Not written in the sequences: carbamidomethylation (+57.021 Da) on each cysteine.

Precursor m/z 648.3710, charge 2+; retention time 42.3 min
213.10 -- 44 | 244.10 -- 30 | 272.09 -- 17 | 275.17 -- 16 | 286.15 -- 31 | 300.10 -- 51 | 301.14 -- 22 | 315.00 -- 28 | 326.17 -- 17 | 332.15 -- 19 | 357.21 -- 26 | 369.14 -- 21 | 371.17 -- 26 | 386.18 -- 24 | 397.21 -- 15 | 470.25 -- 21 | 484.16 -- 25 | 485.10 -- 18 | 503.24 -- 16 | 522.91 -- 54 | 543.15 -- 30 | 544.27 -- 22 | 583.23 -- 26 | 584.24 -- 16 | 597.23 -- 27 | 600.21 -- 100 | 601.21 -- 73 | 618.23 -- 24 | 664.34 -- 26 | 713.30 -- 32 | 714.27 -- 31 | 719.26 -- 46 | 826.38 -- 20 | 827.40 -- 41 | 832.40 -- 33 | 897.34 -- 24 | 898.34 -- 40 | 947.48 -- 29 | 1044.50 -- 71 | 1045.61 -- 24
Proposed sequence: GEIVALLGPNGAGK (0.99)
Chemical formula: C57H98N16O18; Calculated mass: 1294.7245 Da; Error: +2.3 ppm; Intensity explained: 40%; Backbone bonds with an ion: 8 of 13; Protein's organism: Bacillus subtilis
Annotation:
a3: 272.09
y3: 275.17
b3: 300.10
y4-NH3: 315.00
y4: 332.15
y8^2: 357.21
a4: 371.17
b5: 470.25
y6: 543.15
b6: 583.23
y7: 600.21
y8: 713.30
y9: 826.38
b9-H2O: 832.40
y10: 897.34
b10-NH3: 947.48

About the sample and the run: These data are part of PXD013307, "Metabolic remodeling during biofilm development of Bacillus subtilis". Taxon: Bacillus subtilis subsp. subtilis NCIB 3610 = ATCC 6051 = DSM 10. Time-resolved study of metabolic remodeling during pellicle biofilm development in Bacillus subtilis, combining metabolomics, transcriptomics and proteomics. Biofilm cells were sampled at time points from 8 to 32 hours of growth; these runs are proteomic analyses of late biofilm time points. Sample conditions: strain: NCIB 3610; material: pellicle biofilm cells; time: 32 h. Protein digestion was performed with trypsin. Fragmentation type: HCD. Low-resolution MS/MS; allow 0.5 m/z on fragment masses.